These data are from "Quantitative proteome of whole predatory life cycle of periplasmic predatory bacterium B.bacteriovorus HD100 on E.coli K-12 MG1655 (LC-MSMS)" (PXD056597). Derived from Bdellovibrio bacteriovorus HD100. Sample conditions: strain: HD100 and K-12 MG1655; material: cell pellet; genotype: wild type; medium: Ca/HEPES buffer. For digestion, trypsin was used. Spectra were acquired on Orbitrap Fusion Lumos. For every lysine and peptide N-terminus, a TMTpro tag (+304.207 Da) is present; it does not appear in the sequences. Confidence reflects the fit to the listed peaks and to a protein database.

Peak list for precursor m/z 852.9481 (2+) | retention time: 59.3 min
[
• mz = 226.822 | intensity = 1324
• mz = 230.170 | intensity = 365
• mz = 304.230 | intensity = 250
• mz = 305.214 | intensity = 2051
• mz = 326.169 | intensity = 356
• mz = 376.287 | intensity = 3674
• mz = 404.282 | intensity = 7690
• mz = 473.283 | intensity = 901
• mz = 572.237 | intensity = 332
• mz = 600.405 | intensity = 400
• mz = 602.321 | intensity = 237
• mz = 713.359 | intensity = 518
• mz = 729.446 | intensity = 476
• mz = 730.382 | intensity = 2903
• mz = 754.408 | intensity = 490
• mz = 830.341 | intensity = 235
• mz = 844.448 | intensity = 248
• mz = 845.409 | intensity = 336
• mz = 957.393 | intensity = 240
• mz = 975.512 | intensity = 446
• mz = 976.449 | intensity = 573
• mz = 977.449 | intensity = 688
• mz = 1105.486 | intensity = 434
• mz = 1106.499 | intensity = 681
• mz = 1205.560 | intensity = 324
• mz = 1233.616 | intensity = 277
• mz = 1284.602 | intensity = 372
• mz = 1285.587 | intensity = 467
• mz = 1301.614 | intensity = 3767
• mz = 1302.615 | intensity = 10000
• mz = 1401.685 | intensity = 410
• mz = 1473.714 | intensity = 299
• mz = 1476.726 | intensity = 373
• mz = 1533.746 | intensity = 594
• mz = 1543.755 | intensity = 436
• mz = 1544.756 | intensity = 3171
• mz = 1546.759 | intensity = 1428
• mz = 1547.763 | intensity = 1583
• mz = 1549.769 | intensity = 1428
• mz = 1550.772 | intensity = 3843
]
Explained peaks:
404.282 b1
1301.614 y11
376.287 a1
730.382 y6
305.214 intact tag
473.283 y4
977.449 y8 M+1
976.449 y8
713.359 y6-NH3
729.446 b4
975.512 b6
1105.486 y9
600.405 b3
326.169 int. PVE
845.409 y7
572.237 int. PVEMD
602.321 y5
Top hit: VPVEMDQEQIGR
Match confidence: 99%
Runners-up: none found
Mods: only the fixed ones | Calculated mass: 1703.8837 Da | Backbone bonds with an ion: 7 of 11 | Protein: Magnesium transporter MgtE (mgtE, Q6MK67) | Position in protein: 195-206 | Protein's organism: Bdellovibrio bacteriovorus | Neutral mass: 1703.882 Da